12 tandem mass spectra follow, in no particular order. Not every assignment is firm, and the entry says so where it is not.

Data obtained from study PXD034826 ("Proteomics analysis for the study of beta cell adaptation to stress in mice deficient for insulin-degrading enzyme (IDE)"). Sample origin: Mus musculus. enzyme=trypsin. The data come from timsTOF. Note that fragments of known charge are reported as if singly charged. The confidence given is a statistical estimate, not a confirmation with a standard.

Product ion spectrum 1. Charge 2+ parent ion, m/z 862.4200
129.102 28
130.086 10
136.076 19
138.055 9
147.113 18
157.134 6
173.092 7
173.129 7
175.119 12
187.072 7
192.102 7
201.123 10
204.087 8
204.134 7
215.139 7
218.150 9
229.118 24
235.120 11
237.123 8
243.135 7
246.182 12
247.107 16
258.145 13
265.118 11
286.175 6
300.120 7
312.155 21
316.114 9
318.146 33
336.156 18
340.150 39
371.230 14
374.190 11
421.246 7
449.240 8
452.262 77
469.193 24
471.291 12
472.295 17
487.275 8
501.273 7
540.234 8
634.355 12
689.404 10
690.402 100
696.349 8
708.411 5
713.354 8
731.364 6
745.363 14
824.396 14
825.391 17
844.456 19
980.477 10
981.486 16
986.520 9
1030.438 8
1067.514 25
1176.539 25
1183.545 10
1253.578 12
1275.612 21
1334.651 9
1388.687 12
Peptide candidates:
1. YTALVDQEEK[+57.0215]EDVK (10%)
2. YTALVDQEEKE[+57.0215]DVK (5%)
3. YTALVDQE[+57.0215]EKEDVK (5%)
4. YTALVDQEE[+57.0215]KEDVK (5%)
Observed mass: 1722.825 Da
Ions assigned for the first candidate:
y(1) 147.113
y(2) 246.182
y(9) 1176.539
y(10) 1275.612
y(11) 1388.687
b(2) 265.118
b(3) 336.156
b(4) 449.240
y(1)-18 129.102
y(1)-17 130.086
b(2)-18 247.107
b(3)-18 318.146
a(2) 237.123
a(4) 421.246
TAL internal 286.175
imm. Y 136.076

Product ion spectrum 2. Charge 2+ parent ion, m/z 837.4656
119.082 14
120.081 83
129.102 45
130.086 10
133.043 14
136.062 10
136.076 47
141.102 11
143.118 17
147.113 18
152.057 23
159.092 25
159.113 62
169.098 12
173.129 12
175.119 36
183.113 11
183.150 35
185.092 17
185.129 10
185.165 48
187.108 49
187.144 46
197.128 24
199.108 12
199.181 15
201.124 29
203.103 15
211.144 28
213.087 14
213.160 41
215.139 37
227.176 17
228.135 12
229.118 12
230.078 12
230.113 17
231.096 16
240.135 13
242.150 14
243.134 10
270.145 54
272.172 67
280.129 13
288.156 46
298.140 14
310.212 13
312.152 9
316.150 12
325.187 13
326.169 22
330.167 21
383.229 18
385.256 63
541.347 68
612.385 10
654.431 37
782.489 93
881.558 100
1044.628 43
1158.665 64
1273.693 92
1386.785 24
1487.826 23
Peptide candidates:
1. SVTLN[+0.9840]NYVQLGVLPR (98%)
Formula: C75H124N20O23
Intensity explained: 73%
Cleavages seen: 12 of 14
Observed mass: 1672.917 Da
Order not shown by the fragments: S1-V2, G11-V12
Ions assigned:
y(1) 175.119
y(2) 272.172
y(3) 385.256
y(5) 541.347
y(6) 654.431
y(7) 782.489
y(8) 881.558
y(9) 1044.628
y(10) 1158.665
y(11) 1273.693
y(12) 1386.785
y(13) 1487.826
b(2) 187.108
b(3) 288.156
b(2)-18 169.098
b(3)-18 270.145
b(4)-18 383.229
a(2) 159.113
VT-28 internal 173.129
VT-18 internal 183.113
LP-28 internal 183.150
VL-28 internal 185.165
TL-28 internal 187.144
TL-18 internal 197.128
VT internal 201.124
LP internal 211.144
VL internal 213.160
TL internal 215.139
VQ internal 228.135
LN[+0.9840] internal 229.118
N[+0.9840]N internal 230.078
QL internal 242.150
VLP internal 310.212
TLN[+0.9840] internal 330.167
imm. Y 136.076

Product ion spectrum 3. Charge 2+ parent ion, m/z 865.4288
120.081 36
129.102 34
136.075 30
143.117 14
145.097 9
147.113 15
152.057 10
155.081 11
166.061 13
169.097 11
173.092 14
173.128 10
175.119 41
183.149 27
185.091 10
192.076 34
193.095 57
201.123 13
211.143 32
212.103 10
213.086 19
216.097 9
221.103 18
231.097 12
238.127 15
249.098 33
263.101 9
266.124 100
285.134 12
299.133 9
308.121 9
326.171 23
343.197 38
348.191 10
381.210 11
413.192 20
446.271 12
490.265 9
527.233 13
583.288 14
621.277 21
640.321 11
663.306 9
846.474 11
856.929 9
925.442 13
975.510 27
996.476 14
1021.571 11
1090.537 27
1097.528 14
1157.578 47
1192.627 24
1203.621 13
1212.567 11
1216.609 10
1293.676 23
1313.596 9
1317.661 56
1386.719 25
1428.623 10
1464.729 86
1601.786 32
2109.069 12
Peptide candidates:
1. [+57.0215]-AHFNLDESGVLSLDR (70%)
2. AH[+57.0215]FNLDESGVLSLDR (15%)
Observed mass: 1728.843 Da
Ions assigned for the first candidate:
y(1) 175.119
y(4) 490.265
y(8) 846.474
y(9) 975.510
y(10) 1090.537
y(11) 1203.621
y(12) 1317.661
y(13) 1464.729
y(14) 1601.786
b(2) 266.124
b(3) 413.192
b(4) 527.233
b(5) 640.321
a(2) 238.127
imm. F 120.081

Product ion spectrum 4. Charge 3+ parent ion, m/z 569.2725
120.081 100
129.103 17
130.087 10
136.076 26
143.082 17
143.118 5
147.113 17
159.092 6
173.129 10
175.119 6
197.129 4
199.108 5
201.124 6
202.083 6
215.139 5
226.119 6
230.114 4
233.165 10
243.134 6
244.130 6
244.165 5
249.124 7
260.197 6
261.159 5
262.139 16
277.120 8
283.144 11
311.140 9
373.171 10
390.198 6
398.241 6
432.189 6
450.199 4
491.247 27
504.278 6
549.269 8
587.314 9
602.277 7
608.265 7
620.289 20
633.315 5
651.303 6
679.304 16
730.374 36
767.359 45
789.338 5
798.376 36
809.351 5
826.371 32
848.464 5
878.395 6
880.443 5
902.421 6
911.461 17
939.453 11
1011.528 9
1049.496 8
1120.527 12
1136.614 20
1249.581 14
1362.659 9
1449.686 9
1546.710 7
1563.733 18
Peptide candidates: unassigned
Observed mass: 1704.796 Da

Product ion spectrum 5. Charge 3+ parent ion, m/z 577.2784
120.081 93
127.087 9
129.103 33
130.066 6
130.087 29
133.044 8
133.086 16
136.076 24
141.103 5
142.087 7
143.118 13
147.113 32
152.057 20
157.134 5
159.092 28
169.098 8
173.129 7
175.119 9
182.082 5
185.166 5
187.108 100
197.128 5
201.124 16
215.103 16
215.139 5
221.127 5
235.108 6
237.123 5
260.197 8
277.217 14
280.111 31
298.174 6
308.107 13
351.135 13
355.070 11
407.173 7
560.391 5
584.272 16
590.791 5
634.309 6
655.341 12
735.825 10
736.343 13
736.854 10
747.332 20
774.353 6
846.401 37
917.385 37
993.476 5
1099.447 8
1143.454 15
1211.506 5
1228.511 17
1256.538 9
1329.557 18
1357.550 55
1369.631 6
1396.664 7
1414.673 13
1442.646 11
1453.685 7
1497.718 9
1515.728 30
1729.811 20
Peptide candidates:
1. DVTFSPATIEEELIK and a calcium ion in place of two protons (+37.947 Da), position not fixed by the fragments (90%)
Observed mass: 1728.813 Da
Ions assigned:
y(1) 147.113
y(2) 260.197
y(10)(2+) 590.791
y(11)(2+) 634.309
y(12) 1414.673
y(13) 1515.728
b(2) 215.103
b(11) 1228.511
b(12) 1357.550
y(1)-18 129.103
y(1)-17 130.087
y(12)-18 1396.664
y(13)-18 1497.718
a(2) 187.108
a(12) 1329.557
parent 1729.811
PA-28 internal 141.103
PA internal 169.098
VT-28 internal 173.129
TI-18 internal 197.128
VT internal 201.124
TI internal 215.139
FS internal 235.108
imm. F 120.081

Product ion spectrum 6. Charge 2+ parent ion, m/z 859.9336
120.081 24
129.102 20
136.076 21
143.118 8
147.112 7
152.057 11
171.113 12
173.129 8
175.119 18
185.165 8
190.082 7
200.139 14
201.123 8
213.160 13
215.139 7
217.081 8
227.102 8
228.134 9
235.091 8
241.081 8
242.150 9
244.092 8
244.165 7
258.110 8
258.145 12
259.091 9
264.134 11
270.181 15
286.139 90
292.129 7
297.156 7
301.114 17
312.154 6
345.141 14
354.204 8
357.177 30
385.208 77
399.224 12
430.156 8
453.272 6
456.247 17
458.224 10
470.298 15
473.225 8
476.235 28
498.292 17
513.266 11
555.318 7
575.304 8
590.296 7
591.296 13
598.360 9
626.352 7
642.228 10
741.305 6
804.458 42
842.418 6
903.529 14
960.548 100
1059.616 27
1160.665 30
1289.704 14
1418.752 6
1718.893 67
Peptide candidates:
1. N[+0.9840]GQEETVGVSSTQLIR (90%)
2. NGQ[+0.9840]EETVGVSSTQLIR (5%)
Formula: C70H119N21O29
Intensity explained: 28%
Cleavages seen: 8 of 15
Observed mass: 1717.853 Da
Order not shown by the fragments: N1-Q3, S10-I15
Ions assigned for the first candidate:
y(1) 175.119
y(7) 804.458
y(8) 903.529
y(9) 960.548
y(10) 1059.616
y(11) 1160.665
y(12) 1289.704
y(13) 1418.752
b(3) 301.114
b(4) 430.156
b(7)-18 741.305
TVG internal 258.145

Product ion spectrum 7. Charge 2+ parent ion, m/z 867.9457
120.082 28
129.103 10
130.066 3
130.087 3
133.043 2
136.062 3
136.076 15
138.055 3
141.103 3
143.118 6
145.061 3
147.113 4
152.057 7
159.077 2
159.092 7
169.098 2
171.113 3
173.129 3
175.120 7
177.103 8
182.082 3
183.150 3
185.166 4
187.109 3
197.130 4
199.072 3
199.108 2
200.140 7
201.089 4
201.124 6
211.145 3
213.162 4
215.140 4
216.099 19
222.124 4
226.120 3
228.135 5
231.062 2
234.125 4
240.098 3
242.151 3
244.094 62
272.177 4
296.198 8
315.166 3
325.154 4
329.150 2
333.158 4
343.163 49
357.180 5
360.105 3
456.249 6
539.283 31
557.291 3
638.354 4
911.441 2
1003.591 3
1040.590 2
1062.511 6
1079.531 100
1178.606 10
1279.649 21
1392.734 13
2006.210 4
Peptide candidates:
1. [+57.0215]-DAVITVPAFFNQAER (65%)
2. D[+57.0215]AVITVPAFFNQAER (5%)
Observed mass: 1733.877 Da
Ions assigned for the first candidate:
y(1) 175.120
y(7) 911.441
y(9) 1079.531
y(10) 1178.606
y(11) 1279.649
y(12) 1392.734
b(2) 244.094
b(3) 343.163
b(4) 456.249
b(5) 557.291
y(9)-17 1062.511
b(3)-18 325.154
b(5)-18 539.283
b(6)-18 638.354
a(1) 145.061
a(2) 216.099
a(3) 315.166
PA-28 internal 141.103
AV-28 internal 143.118
PA internal 169.098
AV internal 171.113
TV-28 internal 173.129
VI-28 internal 185.166
VP internal 197.130
AE internal 201.089
TV internal 201.124
VI internal 213.162
IT internal 215.140
QAE internal 329.150
imm. F 120.082

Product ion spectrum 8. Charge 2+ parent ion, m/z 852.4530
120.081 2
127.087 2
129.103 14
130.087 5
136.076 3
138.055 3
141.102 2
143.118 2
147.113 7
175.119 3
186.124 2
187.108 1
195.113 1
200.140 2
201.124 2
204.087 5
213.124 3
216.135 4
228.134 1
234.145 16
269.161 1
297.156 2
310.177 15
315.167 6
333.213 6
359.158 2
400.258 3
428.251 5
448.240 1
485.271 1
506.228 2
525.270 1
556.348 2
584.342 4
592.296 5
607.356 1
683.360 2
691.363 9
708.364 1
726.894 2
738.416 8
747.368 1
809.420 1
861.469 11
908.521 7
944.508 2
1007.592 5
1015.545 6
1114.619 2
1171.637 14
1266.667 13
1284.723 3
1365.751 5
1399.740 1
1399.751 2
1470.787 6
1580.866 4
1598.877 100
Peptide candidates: unassigned
Observed mass: 1702.891 Da

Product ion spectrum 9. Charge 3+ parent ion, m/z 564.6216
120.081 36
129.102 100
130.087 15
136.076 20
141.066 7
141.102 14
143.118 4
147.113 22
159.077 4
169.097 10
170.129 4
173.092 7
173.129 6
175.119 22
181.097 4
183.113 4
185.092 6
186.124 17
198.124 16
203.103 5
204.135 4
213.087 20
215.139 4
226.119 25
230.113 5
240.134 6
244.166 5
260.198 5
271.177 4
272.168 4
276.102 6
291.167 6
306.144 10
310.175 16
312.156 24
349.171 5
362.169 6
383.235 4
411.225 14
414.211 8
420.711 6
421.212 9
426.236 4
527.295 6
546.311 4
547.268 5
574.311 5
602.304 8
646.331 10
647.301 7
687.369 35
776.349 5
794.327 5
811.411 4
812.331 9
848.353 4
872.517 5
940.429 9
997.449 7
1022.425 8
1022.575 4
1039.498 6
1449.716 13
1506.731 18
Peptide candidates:
1. [+57.0215]-GKPDVVVKEDEEYK (20%)
2. GKPD[+57.0215]VVVKEDEEYK (15%)
Observed mass: 1690.843 Da
Ions assigned for the first candidate:
y(1) 147.113
y(2) 310.175
y(6) 812.331
y(7) 940.429
y(8) 1039.498
y(12) 1449.716
y(1)-18 129.102
y(1)-17 130.087
y(3)-18 421.212
y(6)-18 794.327
b(2)-17 226.119
PDV internal 312.156
PDVV internal 411.225
imm. Y 136.076

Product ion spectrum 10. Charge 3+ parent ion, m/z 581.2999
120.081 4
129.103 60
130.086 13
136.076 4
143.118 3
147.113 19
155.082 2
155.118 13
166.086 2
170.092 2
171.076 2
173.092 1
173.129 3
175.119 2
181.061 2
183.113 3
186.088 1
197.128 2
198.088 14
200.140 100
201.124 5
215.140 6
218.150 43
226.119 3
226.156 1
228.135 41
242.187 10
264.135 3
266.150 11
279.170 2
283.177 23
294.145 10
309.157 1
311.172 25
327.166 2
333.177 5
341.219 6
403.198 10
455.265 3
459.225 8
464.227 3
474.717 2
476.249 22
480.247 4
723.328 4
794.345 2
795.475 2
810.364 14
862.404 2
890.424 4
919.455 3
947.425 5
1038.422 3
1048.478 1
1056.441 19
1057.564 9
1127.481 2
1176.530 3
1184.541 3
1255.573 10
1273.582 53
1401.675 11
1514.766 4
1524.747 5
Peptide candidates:
1. [+57.0215]-GIIKPGATHSNEFDAK (75%)
Observed mass: 1740.878 Da
Ions assigned:
y(1) 147.113
y(2) 218.150
y(3) 333.177
y(4) 480.247
y(6) 723.328
y(7) 810.364
y(8) 947.425
y(9) 1048.478
y(11) 1176.530
y(12) 1273.582
y(13) 1401.675
y(14) 1514.766
b(2) 228.135
b(3) 341.219
b(8) 795.475
b(14) 1524.747
y(1)-18 129.103
y(1)-17 130.086
y(2)-17 201.124
y(12)-18 1255.573
b(4)-18(2+) 226.156
a(2) 200.140
PG internal 155.082
AT internal 173.092
PGA internal 226.119
IK internal 242.187
KPG internal 283.177
PGAT internal 327.166
PGATH internal 464.227
imm. F 120.081

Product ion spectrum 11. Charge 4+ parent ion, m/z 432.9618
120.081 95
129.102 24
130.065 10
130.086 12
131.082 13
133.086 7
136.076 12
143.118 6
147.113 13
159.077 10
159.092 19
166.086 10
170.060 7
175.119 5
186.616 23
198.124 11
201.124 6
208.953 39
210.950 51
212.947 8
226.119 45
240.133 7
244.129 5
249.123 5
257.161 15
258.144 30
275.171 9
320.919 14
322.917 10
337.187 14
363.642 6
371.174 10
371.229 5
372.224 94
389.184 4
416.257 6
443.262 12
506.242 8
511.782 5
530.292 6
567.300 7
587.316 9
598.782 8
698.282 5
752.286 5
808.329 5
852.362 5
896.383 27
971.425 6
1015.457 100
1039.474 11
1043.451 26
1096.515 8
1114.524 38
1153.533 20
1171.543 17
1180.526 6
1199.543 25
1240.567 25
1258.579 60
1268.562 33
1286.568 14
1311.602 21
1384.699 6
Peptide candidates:
1. GTWTLELGFVGSAPQK + a calcium ion in place of two protons (+37.947 Da) (site open) (90%)
Observed mass: 1727.818 Da
Ions assigned:
y(1) 147.113
y(2) 275.171
y(3) 372.224
y(3)(2+) 186.616
y(4) 443.262
y(5) 530.292
y(6) 587.316
b(2) 159.077
b(8) 896.383
b(9) 1043.451
b(11) 1199.543
b(12) 1286.568
y(1)-18 129.102
y(1)-17 130.086
y(2)-18 257.161
y(2)-17 258.144
b(12)-18 1268.562
a(2) 131.082
a(9) 1015.457
a(11) 1171.543
a(12) 1258.579
PQ-28 internal 198.124
PQ internal 226.119
VGS internal 244.129
TWT-18 internal 371.174
TWT internal 389.184
imm. F 120.081
imm. W 159.092

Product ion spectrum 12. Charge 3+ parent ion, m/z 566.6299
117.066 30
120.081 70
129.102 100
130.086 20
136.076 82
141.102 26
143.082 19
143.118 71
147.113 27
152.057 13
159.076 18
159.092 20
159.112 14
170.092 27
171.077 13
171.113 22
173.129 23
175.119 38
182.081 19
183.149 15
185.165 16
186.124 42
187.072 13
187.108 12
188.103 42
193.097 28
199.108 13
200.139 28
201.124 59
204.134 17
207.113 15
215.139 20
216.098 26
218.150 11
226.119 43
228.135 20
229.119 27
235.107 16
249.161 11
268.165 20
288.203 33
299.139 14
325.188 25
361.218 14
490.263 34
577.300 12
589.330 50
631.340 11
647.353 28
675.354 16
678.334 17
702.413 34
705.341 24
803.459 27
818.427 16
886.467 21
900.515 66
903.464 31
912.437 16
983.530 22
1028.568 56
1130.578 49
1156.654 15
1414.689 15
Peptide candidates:
1. [+57.0215]-SAYYKPLLSAEEAAK (65%)
Observed mass: 1696.868 Da
Ions assigned:
y(1) 147.113
y(2) 218.150
y(7) 705.341
y(8) 818.427
y(10) 1028.568
y(11) 1156.654
b(2) 216.098
y(1)-18 129.102
y(1)-17 130.086
y(2)-18 200.139
y(2)-17 201.124
a(1) 117.066
a(2) 188.103
imm. Y 136.076